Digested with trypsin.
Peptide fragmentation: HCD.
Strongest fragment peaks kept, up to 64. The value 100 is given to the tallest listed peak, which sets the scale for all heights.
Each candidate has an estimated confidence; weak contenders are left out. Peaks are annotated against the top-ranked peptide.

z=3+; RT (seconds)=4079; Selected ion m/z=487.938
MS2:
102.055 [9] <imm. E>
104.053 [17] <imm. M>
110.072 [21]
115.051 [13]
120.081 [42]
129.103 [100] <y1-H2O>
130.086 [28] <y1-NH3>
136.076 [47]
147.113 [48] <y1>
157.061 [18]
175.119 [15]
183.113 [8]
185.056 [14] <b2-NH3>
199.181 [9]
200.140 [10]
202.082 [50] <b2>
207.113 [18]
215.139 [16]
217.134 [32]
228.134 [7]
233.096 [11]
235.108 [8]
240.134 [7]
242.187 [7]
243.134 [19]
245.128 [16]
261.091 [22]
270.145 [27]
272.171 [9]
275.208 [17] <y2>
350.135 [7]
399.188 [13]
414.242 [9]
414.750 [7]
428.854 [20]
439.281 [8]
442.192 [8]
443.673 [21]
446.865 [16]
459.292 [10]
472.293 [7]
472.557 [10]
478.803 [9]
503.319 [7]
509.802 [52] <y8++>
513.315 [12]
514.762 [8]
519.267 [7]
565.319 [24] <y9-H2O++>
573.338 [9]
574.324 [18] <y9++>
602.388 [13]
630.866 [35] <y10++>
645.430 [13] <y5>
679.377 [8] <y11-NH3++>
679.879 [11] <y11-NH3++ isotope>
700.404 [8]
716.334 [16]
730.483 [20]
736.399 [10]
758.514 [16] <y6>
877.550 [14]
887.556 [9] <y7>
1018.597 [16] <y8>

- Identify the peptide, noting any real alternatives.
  {"SNLEMEIEKLKK": 0.99}

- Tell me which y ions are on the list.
  y1, y2, y5, y6, y7, y8, y9 and y10.

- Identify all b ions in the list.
  b2.

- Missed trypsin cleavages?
  2 in total, after K9 and K11.

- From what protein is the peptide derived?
  CD2-associated protein (CD2AP, Q9Y5K6), residues 623 to 634.